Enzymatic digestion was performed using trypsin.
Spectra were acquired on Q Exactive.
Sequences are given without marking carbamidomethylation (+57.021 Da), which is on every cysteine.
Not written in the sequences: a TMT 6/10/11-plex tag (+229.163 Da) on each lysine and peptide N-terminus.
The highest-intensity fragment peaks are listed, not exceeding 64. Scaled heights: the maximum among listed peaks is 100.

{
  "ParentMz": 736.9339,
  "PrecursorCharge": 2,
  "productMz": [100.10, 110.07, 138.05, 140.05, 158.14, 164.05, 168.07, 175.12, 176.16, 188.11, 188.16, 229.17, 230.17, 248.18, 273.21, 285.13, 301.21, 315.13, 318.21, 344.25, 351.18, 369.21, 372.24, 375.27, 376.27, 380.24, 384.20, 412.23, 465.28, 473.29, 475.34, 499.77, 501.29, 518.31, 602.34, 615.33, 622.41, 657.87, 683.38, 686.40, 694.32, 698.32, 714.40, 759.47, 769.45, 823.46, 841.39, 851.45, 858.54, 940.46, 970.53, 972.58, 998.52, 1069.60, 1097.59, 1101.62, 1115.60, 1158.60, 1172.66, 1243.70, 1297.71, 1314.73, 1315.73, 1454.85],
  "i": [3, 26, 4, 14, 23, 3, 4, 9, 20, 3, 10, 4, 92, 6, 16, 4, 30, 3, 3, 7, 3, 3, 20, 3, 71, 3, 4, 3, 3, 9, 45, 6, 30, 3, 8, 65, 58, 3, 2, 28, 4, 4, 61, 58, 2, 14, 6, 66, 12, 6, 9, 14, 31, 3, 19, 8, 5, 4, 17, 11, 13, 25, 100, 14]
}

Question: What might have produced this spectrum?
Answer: AAENVHFVK, probability 99%

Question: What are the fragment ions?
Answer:
110.07  H immonium
230.17  whole tag
273.21  a1
285.13  internal-HF
301.21  b1
315.13  internal-AEN
344.25  a2
351.18  internal-NVH
372.24  b2
376.27  y1
380.24  y4²⁺
384.20  internal-VHF
473.29  a3
475.34  y2
499.77  b7²⁺
501.29  b3
615.33  b4
622.41  y3
686.40  a5
714.40  b5
759.47  y4
823.46  a6
851.45  b6
858.54  y5
970.53  a7
972.58  y6
998.52  b7
1069.60  a8
1097.59  b8
1101.62  y7
1172.66  y8

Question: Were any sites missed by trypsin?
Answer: Missed sites: 0.